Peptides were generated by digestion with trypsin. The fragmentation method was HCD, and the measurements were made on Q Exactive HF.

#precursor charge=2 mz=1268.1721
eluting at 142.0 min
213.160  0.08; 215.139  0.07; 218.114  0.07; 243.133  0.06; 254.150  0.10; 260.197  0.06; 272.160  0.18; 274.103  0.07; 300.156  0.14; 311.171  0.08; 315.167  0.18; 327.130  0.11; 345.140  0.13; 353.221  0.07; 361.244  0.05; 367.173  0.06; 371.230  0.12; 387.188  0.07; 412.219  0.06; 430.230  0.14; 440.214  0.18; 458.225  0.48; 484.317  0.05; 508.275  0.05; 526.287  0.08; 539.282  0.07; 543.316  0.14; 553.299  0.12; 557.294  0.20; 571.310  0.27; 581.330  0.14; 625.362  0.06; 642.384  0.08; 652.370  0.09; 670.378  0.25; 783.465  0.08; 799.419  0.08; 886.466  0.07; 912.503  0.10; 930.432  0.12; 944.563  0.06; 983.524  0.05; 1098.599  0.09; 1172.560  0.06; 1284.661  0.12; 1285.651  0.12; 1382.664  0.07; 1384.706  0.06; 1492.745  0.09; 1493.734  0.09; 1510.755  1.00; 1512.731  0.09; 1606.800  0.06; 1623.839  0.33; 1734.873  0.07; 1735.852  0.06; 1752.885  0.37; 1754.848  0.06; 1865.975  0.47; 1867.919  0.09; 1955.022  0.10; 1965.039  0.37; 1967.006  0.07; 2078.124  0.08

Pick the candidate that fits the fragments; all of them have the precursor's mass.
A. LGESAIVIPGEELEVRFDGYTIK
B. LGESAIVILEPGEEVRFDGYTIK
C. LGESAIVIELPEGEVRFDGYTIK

Final answer: C, LGESAIVIELPEGEVRFDGYTIK.

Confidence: 99%
Matched peaks: y2 +IK = 260.197, y3 +T = 361.244, y5 +GY = 581.330, y9 = 1098.599, y11 +GE = 1284.661, y13 +PE = 1510.755, y14 +L = 1623.839, y15 +E = 1752.885, y16 +I = 1865.975, y17 +V = 1965.039, y18 +I = 2078.124, b3 +LGE = 300.156, b4 +S = 387.188, b5 +A = 458.225, b6 +I = 571.310, b7 +V = 670.378, b8 +I = 783.465, b9 +E = 912.503, b18 = 1955.022, y13-H2O = 1492.745, y13-NH3 = 1493.734, y15-H2O = 1734.873, y15-NH3 = 1735.852, b5-H2O = 440.214, b6-H2O = 553.299, b7-H2O = 652.370, a3 = 272.160, a5 = 430.230, a6 = 543.316, a7 = 642.384, IV internal = 213.160, TI internal = 215.139, IE internal = 243.133, GES internal = 274.103, GESA internal = 345.140, SAIV internal = 371.230